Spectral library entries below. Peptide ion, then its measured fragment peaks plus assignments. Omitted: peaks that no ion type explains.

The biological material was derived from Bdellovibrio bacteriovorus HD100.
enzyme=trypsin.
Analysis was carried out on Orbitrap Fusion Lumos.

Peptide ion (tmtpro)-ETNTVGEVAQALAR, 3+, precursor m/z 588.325
175.119;8.8% y1
246.155;6.7% y2
271.139;7.1% int AQA
286.139;6.5% int VGE
305.214;4.4% tag ion
342.213;3.1% y3-NH3
359.239;6.0% y3
370.209;2.6% int VAQA
430.275;17.7% y4
434.256;16.8% b1
517.292;4.8% b2-H2O
535.303;18.6% b2
541.308;4.3% y5-NH3
558.334;20.0% y5
621.349;4.5% a3
629.371;48.7% y6
649.345;42.2% b3
722.397;9.3% a4
728.438;23.8% y7
732.383;32.4% b4-H2O
750.392;47.1% b4
849.465;10.5% b5
857.482;11.3% y8
897.484;2.8% y9-NH3
906.483;8.1% b6
914.502;100.0% y9
1013.569;4.7% y10
1035.524;13.4% b7
Est. probability: 0.99

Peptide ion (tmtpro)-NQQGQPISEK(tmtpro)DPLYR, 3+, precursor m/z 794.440
211.144;1.5% int PI
305.214;2.0% tag ion
321.153;2.6% y2-NH3
419.257;7.0% b1
530.306;1.1% y4-H2O
531.290;3.9% y4-NH3
547.314;5.6% b2
548.318;100.0% y4
647.379;1.2% a3
663.342;2.0% y5
675.374;6.1% b3
732.395;5.6% b4
761.432;4.7% y10²⁺
761.934;7.9% y10²⁺ iso1
764.412;2.2% int SEK(tmtpro)D
788.767;3.4% p-NH3³⁺
832.456;2.9% a5
843.425;1.9% b5-NH3
853.969;2.0% y12²⁺
860.452;18.6% b5
908.989;2.9% b11-NH3²⁺
917.499;22.1% b11²⁺
973.522;1.3% y14-NH3²⁺
974.545;7.0% int PISEK(tmtpro)D
1070.585;2.5% b7
1095.644;1.6% y6
1224.697;1.1% y7
1311.718;4.8% y8
1424.801;1.0% y9
1521.856;9.3% y10
1706.932;1.5% y12
1707.936;2.0% y12 iso1
Est. probability: 0.99